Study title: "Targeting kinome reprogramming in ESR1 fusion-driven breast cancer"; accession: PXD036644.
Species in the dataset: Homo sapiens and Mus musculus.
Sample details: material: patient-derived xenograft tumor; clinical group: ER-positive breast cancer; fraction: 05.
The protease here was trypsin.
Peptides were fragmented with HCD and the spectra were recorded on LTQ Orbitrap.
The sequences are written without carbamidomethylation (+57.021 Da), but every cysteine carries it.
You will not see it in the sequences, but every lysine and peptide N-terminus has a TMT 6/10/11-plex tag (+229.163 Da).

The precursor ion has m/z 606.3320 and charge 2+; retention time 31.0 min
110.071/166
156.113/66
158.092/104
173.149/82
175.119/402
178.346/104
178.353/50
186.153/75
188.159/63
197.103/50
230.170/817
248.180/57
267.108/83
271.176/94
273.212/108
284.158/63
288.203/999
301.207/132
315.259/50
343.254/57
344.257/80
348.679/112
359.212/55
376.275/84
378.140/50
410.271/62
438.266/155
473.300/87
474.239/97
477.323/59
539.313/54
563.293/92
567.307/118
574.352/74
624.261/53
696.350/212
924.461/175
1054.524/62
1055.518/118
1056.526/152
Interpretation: AHEEIDLR 99%
Modified residues: only the fixed ones; Chemical formula: C49[13C]4H87N14[15N]O17; Calculated monoisotopic mass: 1210.6509 Da; Intensity explained: 68%; Cleavages seen: 6 of 7; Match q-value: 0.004; Cleavage: one end was not made by the enzyme; Order taken from the database: I5-D6
Fragment matches:
ion	m/z
immonium H	110.071
y1-NH3	158.092
y1	175.119
whole tag	230.170
int HE	267.108
y2-NH3	271.176
a1	273.212
y2	288.203
b1	301.207
b4^2	348.679
a2	410.271
b2	438.266
a3	539.313
b3	567.307
b4	696.350
b6	924.461